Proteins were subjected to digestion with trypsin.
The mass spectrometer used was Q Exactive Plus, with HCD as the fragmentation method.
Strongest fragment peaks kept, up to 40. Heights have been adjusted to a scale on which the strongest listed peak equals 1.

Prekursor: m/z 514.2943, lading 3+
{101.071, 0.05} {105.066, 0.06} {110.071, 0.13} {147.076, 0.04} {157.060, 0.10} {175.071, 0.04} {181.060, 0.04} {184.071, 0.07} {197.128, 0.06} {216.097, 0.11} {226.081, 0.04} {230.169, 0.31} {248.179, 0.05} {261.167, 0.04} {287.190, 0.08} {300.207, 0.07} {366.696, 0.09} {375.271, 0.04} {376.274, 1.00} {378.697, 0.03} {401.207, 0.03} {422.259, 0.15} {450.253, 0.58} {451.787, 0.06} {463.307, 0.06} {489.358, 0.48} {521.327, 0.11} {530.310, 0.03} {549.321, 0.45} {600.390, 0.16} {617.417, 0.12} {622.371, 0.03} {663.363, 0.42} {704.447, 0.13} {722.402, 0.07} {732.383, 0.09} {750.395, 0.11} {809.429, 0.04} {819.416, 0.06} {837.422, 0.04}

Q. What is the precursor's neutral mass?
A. 1539.861 Da [(m/z − 1.00728) × 3].

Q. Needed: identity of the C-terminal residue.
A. Lysine, K.

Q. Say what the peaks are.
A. 376.274 y1, 489.358 y2, 617.417 y3, 704.447 y4, 287.190 b1, 450.253 b2, 549.321 b3, 663.363 b4, 750.395 b5, 837.422 b6, 600.390 y3-NH3, 732.383 b5-H2O, 819.416 b6-H2O, 422.259 a2, 521.327 a3, 722.402 a5, 809.429 a6, 147.076 int. SS-CO, 157.060 int. SS-H2O, 175.071 int. SS, 216.097 int. SQ, 101.071 imm Q, 230.169 cleaved tag

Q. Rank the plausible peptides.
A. [+229.1629]-GYVNSSSQIK[+229.1629] 99%

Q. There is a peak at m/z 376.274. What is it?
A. The peak at m/z 376.274 is the ion y1, which here means the last residue (K), charge 1+.

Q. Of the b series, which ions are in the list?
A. b1, b2, b3, b4, b5 and b6.

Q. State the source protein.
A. WD repeat-containing protein 44 (Wdr44, Q6NVE8), residues 784 to 793.

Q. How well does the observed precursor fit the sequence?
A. Error -3.4 ppm vs. calculated m/z 514.2960.